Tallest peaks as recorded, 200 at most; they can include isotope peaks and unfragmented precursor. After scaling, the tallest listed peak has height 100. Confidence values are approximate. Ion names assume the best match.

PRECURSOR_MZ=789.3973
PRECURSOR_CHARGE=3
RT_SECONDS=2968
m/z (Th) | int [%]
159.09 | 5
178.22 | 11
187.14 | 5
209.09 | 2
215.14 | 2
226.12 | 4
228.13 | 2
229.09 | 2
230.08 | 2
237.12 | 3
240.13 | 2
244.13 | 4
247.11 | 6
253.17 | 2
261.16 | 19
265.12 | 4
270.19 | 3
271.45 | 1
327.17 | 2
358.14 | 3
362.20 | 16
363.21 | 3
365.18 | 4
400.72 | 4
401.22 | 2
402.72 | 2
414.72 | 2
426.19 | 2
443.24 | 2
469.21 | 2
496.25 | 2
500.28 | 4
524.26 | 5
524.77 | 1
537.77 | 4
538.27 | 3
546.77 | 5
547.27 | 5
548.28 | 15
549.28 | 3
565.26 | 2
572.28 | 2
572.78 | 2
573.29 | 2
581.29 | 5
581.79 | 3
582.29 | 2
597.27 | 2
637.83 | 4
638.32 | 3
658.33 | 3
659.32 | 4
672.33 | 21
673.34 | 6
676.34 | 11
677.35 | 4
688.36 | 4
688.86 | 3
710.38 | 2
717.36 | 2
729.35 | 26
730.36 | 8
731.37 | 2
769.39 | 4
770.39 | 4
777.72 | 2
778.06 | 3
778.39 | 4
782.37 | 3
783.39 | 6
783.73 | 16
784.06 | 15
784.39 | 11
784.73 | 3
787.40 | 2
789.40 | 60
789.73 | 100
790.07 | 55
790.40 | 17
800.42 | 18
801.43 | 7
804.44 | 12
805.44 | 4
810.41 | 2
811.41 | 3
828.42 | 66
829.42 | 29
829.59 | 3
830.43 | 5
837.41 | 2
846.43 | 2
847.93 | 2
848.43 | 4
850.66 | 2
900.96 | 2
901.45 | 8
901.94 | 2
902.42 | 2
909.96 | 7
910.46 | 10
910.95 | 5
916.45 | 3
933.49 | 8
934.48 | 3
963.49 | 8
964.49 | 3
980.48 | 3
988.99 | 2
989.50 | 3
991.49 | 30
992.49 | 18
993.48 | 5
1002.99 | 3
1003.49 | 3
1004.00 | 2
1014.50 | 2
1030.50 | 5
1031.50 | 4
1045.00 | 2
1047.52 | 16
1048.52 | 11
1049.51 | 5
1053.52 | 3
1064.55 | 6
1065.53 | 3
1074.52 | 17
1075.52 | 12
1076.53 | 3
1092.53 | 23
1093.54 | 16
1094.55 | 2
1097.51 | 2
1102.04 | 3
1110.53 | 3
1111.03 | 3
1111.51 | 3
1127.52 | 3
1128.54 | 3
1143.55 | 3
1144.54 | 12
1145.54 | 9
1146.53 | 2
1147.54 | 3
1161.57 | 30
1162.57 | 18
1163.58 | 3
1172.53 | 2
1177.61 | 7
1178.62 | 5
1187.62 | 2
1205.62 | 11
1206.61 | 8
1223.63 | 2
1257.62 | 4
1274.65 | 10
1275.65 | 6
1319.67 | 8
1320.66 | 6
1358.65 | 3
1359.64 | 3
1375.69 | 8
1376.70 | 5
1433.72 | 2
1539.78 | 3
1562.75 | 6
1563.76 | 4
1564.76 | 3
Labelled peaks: 159.09 (Imm-W) | 187.14 (internal TL-CO) | 215.14 (internal TL) | 228.13 (internal LN) | 229.09 (internal NN) | 237.12 (internal YT-CO) | 244.13 (y(2)-NH3) | 247.11 (internal YT-H2O) | 253.17 (b(2)-NH3) | 261.16 (y(2)) | 265.12 (internal YT) | 270.19 (b(2)) | 358.14 (internal NNE) | 362.20 (y(3)) | 363.21 (y(3) M+1) | 365.18 (b(7)++) | 402.72 (y(6)++) | 414.72 (b(8)++) | 496.25 (b(9)++) | 500.28 (b(4)) | 524.26 (y(8)++) | 524.77 (y(8)++ M+1) | 537.77 (b(10)-H2O++) | 538.27 (b(10)-H2O++ M+1) | 546.77 (b(10)++) | 547.27 (b(10)++ M+1) | 548.28 (y(4)) | 549.28 (y(4) M+1) | 581.29 (y(9)++) | 581.79 (y(9)++ M+1) | 582.29 (y(9)++ M+2) | 637.83 (y(10)++) | 658.33 (y(5)-H2O) | 672.33 (b(6)) | 673.34 (b(6) M+1) | 676.34 (y(5)) | 677.35 (y(5) M+1) | 688.36 (y(11)++) | 688.86 (y(11)++ M+1) | 717.36 (b(13)++) | 729.35 (b(7)) | 730.36 (b(7) M+1) | 783.39 (precursor-H2O+++) | 783.73 (precursor-NH3+++) | 784.06 (precursor-NH3+++ M+1) | 784.39 (precursor-NH3+++ M+2) | 784.73 (precursor-NH3+++ M+3) | 789.40 (precursor+++) | 789.73 (precursor+++ M+1) | 790.07 (precursor+++ M+2) | 790.40 (precursor+++ M+3) | 800.42 (a(8)) | 801.43 (a(8) M+1) | 804.44 (y(6)) | 810.41 (b(8)-H2O) | 828.42 (b(8)) | 829.42 (b(8) M+1) | 830.43 (b(8) M+2) | 837.41 (b(15)-NH3++) | 847.93 (y(14)++) | 848.43 (y(14)++ M+1) | 901.45 (b(16)-NH3++) | 901.94 (b(16)-NH3++ M+1) | 909.96 (b(16)++) | 910.46 (b(16)++ M+1) | 910.95 (b(16)++ M+2) | 916.45 (y(7)-NH3) | 933.49 (y(7)) | 963.49 (a(9)) | 964.49 (a(9) M+1) | 991.49 (b(9)) | 992.49 (b(9) M+1) | 993.48 (b(9) M+2) | 1002.99 (b(17)++) | 1003.49 (b(17)++ M+1) | 1004.00 (b(17)++ M+2) | 1030.50 (y(8)-NH3) | 1031.50 (y(8)-NH3 M+1) | 1045.00 (b(18)-NH3++) | 1047.52 (y(8)) | 1048.52 (y(8) M+1) | 1053.52 (b(18)++) | 1064.55 (a(10)) | 1074.52 (b(10)-H2O) | 1075.52 (b(10)-H2O M+1) | 1076.53 (b(10)-H2O M+2) | 1092.53 (b(10)) | 1093.54 (b(10) M+1) | 1143.55 (y(9)-H2O) | 1144.54 (y(9)-NH3) | 1145.54 (y(9)-NH3 M+1) | 1146.53 (y(9)-NH3 M+2) | 1147.54 (y(9)-NH3 M+3) | 1161.57 (y(9)) | 1162.57 (y(9) M+1) | 1163.58 (y(9) M+2) | 1187.62 (b(11)-H2O) | 1205.62 (b(11)) | 1206.61 (b(11) M+1) | 1257.62 (y(10)-NH3) | 1274.65 (y(10)) | 1275.65 (y(10) M+1) | 1319.67 (b(12)) | 1375.69 (y(11)) | 1376.70 (y(11) M+1) | 1433.72 (b(13)) | 1562.75 (b(14)) | 1563.76 (b(14) M+1) | 1564.76 (b(14) M+2)
Matches: {"LRTEGDGVYTLNNEKQWTNK": "99%"}
Modified residues: none; Elemental formula: C102H160N30O35; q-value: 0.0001; Order taken from the database: L1-R2, T3-E4, G5-D6, N19-K20

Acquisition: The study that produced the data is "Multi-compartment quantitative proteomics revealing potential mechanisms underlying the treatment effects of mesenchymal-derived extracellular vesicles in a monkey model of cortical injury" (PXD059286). The sample is from Macaca mulatta. The sample: material: depleted plasma; health: cortical injury of primary motor cortex; time: 14 days after injury (before second infusion). Protease used: trypsin. Run on Orbitrap Fusion Lumos, fragmented with HCD.